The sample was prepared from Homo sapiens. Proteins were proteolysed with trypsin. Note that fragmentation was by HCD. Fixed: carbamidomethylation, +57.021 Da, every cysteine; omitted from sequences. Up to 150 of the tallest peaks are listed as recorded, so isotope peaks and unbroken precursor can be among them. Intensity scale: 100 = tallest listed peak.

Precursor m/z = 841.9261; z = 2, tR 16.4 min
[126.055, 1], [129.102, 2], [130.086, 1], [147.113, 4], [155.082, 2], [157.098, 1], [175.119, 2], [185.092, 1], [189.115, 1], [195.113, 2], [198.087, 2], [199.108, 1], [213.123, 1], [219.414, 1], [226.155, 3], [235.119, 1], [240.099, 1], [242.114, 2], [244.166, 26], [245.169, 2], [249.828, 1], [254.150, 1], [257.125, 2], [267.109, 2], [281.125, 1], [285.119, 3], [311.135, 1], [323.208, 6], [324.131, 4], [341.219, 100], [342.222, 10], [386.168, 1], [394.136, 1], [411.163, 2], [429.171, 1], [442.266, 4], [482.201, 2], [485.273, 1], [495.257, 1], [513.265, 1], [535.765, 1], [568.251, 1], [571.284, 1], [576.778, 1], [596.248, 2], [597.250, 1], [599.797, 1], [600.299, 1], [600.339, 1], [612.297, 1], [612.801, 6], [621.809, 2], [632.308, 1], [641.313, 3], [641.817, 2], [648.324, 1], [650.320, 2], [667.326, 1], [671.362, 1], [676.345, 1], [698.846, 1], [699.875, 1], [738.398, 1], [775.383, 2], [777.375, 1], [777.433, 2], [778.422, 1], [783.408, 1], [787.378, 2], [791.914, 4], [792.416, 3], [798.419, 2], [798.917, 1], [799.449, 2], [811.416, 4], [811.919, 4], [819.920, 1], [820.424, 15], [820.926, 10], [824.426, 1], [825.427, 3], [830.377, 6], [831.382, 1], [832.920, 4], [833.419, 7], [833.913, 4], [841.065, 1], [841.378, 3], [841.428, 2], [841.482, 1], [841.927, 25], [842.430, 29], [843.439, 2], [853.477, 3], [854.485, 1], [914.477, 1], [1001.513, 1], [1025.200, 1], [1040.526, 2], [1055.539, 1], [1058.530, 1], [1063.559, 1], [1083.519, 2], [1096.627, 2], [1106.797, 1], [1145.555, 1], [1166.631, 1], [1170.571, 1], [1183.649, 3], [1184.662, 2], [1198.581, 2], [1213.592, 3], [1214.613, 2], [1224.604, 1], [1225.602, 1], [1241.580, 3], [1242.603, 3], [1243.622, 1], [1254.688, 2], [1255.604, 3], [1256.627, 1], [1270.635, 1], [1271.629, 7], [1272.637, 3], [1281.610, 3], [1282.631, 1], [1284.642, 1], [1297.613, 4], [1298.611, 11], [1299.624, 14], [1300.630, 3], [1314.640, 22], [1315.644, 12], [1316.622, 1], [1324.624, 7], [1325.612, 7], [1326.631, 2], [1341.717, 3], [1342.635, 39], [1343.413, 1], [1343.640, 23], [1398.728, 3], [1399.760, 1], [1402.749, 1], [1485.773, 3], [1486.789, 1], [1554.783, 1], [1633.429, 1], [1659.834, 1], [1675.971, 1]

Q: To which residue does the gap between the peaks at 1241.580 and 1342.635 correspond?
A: The residue mass of threonine (T) is 101.048, which matches the gap of 101.055.

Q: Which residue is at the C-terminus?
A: K, lysine.

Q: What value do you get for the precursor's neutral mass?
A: 1681.838 Da, calculated as (m/z − 1.00728) × 2.

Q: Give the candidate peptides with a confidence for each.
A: [+43.0058]-GPSGSASSRPGVSATPPK, probability 0.99

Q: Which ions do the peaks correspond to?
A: y3 = 341.219 | b15 = 1342.635 | precursor²⁺ M+1 = 842.430 | y2 = 244.166 | precursor²⁺ = 841.927 | b15 M+1 = 1343.640 | a15 = 1314.640 | a15 M+1 = 1315.644 | y3 M+1 = 342.222 | b15-H2O = 1324.624 | precursor-NH3²⁺ = 833.419 | b9 = 830.377 | y3-H2O = 323.208 | y1 = 147.113 | b4-H2O = 324.131 | y4 = 442.266 | y17²⁺ = 791.914 | precursor-H2O²⁺ = 832.920 | precursor-NH3²⁺ M+1 = 833.913 | y17²⁺ M+1 = 792.416 | y2-H2O = 226.155 | b3 = 285.119 | a14 = 1213.592 | y9 = 853.477 | y14 = 1341.717 | y12 = 1183.649 | b14 = 1241.580 | y16 = 1485.773 | y15 = 1398.728 | b3-H2O = 267.109 | b12 = 1083.519 | y13 = 1254.688 | int. PP = 195.113 | b6-H2O = 482.201 | b2 = 198.087 | int. PSG = 242.114 | y1-H2O = 129.102 | y11 = 1096.627 | y2 M+1 = 245.169 | b5-H2O = 411.163 | int. PG = 155.082 | a3 = 257.125 | y12 M+1 = 1184.662 | b13 = 1170.571 | y6 = 600.339 | y17-NH3²⁺ = 783.408 | y16 M+1 = 1486.789 | y1-NH3 = 130.086 | int. TP = 199.108 | int. PS = 185.092 | int. PGVSAT = 513.265 | y15²⁺ = 699.875 | y12-NH3 = 1166.631 | b14-H2O²⁺ = 612.297 | b13-H2O²⁺ = 576.778 | b9 M+1 = 831.382 | y14²⁺ = 671.362 | int. GV = 157.098 | y9 M+1 = 854.485 | int. PGV = 254.150 | b5 = 429.171

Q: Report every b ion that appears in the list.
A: b2, b3, b5, b9, b12, b13, b14 and b15.

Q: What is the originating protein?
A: Microtubule-associated protein 1S (MAP1S, Q66K74), residues 927 to 944.